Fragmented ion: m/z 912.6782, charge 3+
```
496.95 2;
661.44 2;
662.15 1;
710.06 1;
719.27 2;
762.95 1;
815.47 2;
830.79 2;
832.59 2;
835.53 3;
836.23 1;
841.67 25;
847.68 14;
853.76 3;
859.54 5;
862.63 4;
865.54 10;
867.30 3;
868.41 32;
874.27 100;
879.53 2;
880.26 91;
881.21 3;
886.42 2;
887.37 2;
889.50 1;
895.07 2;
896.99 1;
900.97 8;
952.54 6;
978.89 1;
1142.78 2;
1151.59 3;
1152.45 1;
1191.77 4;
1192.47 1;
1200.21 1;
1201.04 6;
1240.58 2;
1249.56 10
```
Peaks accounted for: y(8)+ 832.59, y(17)++ 952.54, y(22)++ 1249.56, y(23)+++ +T 867.30, y(16)-H2O++ 886.42, p-H3PO4+++ 880.26
Best match: HTPNTS(+79.97)DNEGS(+79.97)DTEVC(+57.02)GSNSPSKR [0.10] / HTPNTS(+79.97)DNEGSDTEVC(+57.02)GSNS(+79.97)PSKR [0.10] / HTPNT(+79.97)SDNEGS(+79.97)DTEVC(+57.02)GSNSPSKR [0.10] / HTPNTSDNEGSDTEVC(+57.02)GSNS(+79.97)PS(+79.97)KR [0.05] / anything else [0.65]
The peaks do not settle the modification site.
Measured neutral mass: 2735.013 Da

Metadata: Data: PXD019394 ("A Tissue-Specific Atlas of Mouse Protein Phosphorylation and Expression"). The sample was prepared from Mus musculus. Experimental condition: run type: fraction series; material: testis; extract: phosphopeptides, SCX-IMAC enrichment; fraction: 12. Enzymatic digestion was performed using trypsin. Precursors were fragmented using CID; instrument: LTQ Orbitrap. Fragments were measured at unit resolution, so match them within 0.5 m/z.